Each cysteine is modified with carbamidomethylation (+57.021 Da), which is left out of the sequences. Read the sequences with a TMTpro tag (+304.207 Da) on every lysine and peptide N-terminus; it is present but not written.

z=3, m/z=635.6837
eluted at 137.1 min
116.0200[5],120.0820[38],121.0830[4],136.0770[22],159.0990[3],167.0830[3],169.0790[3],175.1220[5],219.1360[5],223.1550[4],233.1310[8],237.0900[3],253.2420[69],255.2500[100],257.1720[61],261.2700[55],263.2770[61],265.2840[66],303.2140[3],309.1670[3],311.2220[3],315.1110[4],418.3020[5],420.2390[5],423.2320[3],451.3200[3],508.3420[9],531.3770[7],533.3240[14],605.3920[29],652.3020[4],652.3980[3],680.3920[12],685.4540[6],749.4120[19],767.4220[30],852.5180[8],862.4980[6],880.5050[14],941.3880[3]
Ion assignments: [(451.3200, "y1+"), (508.3420, "y2+"), (605.3920, "y3+"), (420.2390, "b1+"), (533.3240, "b2+"), (680.3920, "b3+"), (767.4220, "b4+"), (880.5050, "b5+"), (749.4120, "b4-H2O+"), (862.4980, "b5-H2O+"), (652.3980, "a3+"), (852.5180, "a5+"), (315.1110, "int CPG"), (120.0820, "F immonium"), (136.0770, "Y immonium")]
Interpretation: DLFSLPYCPGK (prob. 0.99)
Elemental formula: C76[13C]14H139N15[15N]4O23S
Intensity explained: 30%
Specificity: one end was not made by the enzyme
Order not shown by the fragments: P6-C8

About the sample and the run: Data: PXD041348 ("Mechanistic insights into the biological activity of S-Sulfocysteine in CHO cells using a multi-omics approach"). Sample organism: Cricetulus griseus. Protease: trypsin. Instrument: timsTOF Pro.